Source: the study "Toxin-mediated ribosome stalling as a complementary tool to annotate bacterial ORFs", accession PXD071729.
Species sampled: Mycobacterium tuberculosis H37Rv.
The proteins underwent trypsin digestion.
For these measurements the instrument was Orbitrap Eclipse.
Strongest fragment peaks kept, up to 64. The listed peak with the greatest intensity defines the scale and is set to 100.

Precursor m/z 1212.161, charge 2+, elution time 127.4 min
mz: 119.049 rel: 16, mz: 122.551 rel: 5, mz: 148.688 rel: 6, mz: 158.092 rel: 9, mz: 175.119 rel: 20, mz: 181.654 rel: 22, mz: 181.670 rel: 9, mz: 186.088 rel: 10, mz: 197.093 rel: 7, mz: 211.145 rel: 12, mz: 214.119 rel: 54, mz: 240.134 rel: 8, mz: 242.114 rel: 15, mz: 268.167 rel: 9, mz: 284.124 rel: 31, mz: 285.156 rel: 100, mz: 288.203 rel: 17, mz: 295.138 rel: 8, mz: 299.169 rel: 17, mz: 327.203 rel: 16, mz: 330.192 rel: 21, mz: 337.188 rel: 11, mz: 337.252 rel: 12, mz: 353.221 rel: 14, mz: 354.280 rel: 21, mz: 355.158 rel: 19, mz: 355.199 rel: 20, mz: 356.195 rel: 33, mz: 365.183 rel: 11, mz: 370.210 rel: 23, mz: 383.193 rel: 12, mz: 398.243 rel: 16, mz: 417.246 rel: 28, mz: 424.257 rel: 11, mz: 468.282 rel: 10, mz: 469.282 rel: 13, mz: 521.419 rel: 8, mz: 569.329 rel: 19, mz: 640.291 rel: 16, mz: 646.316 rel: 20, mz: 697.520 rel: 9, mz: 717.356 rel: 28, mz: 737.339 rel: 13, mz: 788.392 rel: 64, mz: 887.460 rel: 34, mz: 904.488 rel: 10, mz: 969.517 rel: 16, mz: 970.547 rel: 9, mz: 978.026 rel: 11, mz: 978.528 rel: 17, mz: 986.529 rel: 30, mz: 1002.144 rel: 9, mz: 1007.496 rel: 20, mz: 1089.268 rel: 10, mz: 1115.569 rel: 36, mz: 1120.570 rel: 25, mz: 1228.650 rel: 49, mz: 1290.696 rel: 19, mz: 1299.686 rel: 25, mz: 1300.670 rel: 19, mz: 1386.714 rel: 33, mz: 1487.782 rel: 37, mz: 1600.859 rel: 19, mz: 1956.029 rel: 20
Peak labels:
  175.12 y1 +R
  288.20 y2 +L
  417.25 y3 +E
  646.32 y5 +ND
  717.36 y6 +A
  788.39 y7 +A
  887.46 y8 +V
  986.53 y9 +V
  1115.57 y10 +E
  1228.65 y11 +L
  1299.69 y12 +A
  1386.71 y13 +S
  1487.78 y14 +T
  1600.86 y15 +L
  978.03 y19++
  214.12 b2 +VN
  285.16 b3 +A
  398.24 b4 +I
  469.28 b5 +A
  158.09 y1-NH3
  197.09 b2-NH3
  186.09 NA internal
  242.11 PGS internal
  299.17 NAI internal
  353.22 AIAP internal
  355.20 PGSI internal
  356.20 VAAN internal
  370.21 NAIA internal
  468.28 PGSIL internal
  569.33 PGSILT internal
  978.53 y19++ isotope
Assignment: VNAIAPGSILTSALEVVAANDELR (prob. 99%)
Modified residues: none | Bond coverage: 18 of 23 | Source protein: Uncharacterized oxidoreductase Rv0927c (Rv0927c, P9WGQ5) | Taxon: Mycobacterium tuberculosis | Precursor neutral mass: 2422.307 Da